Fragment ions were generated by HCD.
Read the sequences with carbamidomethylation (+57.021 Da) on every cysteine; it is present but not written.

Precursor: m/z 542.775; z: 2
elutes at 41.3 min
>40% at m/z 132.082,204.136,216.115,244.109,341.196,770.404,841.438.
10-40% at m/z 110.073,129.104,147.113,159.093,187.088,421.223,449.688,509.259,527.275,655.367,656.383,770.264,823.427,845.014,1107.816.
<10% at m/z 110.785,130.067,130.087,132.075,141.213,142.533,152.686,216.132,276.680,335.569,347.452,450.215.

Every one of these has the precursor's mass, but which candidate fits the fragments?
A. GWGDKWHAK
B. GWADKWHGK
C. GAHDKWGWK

B fits best.

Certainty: 0.99
Ion assignments:
y1 +K 147.113
y2 +G 204.136
y3 +H 341.196
y4 +W 527.275
y5 +K 655.367
y6 +D 770.404
y7 +A 841.438
y7++ 421.223
b2 +GW 244.109
y1-H2O 129.104
y1-NH3 130.087
y7-H2O 823.427
a2 216.115
immonium H 110.073
immonium W 159.093